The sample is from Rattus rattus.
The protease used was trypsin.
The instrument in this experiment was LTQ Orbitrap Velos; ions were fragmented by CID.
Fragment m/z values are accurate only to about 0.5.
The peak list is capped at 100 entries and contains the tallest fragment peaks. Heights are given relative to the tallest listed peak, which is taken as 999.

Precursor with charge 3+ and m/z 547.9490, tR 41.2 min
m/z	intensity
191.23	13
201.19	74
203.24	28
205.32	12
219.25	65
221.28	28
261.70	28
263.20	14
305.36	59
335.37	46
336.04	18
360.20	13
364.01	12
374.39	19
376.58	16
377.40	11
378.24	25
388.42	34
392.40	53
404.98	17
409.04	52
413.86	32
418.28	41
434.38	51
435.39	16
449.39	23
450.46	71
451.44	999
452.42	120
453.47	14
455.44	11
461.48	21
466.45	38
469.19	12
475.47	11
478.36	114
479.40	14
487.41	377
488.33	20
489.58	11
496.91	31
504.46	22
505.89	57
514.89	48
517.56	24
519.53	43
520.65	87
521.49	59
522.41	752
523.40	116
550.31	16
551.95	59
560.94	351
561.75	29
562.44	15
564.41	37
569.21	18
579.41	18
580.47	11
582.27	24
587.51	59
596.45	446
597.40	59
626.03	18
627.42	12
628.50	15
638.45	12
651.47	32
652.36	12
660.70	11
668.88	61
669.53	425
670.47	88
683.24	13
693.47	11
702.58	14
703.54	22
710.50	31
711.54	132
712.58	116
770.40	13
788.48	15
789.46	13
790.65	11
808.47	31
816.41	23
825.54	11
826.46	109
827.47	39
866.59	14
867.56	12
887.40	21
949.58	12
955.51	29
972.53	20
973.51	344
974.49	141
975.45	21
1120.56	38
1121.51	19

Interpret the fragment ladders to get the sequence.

A neutral mass of 1640.825 Da follows from the precursor at m/z 547.9490 with charge 3+.

y-ion series, C-terminus onward, starting at 19.018 (water plus a proton):
y1 451.44: +432.42 = K(+304.21)
y2 522.41: +70.97 = A
y3 669.53: +147.12 = F
Interval from the last y ion to the full peptide (MH+): 972.30 = a gap (residues unknown)

From the N-terminus, the b series, with one proton (1.007) as its origin:
b1 392.40: +391.39 = S with the terminal +304.21
b2 449.39: +56.99 = G
b4 711.54: +262.15 = a gap that could be D + F, or D + M(+15.99), or M + M, or V + Y
b5 826.46: +114.92 = D
b6 973.51: +147.05 = perhaps F, or M(+15.99)
b7 1120.56: +147.05 = F
The last b ion falls 503.26 short of MH+ minus water, which corresponds to a gap that could be A + K(+304.21)

Sequence with mass gaps: [iTRAQ8plex]-SG<262.15>D<147.05>FAK[iTRAQ8plex].

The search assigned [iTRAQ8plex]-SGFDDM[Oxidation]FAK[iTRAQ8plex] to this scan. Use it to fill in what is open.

Gap 262.15 -> FD (262.095)
Gap 147.05 -> M[Oxidation] (147.035)
Its calculated mass is 1640.833 Da, and the precursor gives 1640.825.

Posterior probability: 99%
Ion assignments: 451.44 -> y1, 522.41 -> y2, 596.45 -> b3 or b8^2, 669.53 -> y3, 487.41 -> b6^2, 560.94 -> b7^2, 973.51 -> b6, 974.49 -> b6+i, 711.54 -> b4, 452.42 -> y1+i, 523.40 -> y2+i, 478.36 -> b6-H2O^2, 826.46 -> b5, 670.47 -> y3+i, 392.40 -> b1, 409.04 -> y4^2, 434.38 -> y1-NH3, 335.37 -> y3^2, 827.47 -> b5+i, 466.45 -> y5^2, 1120.56 -> b7, 413.86 -> b5^2, 651.47 -> y3-H2O, 808.47 -> b5-H2O, 955.51 -> b6-H2O, 449.39 -> b2, 504.46 -> y2-H2O, 1121.51 -> b7+i, 435.39 -> y1-NH3+i, 652.36 -> y3-H2O+i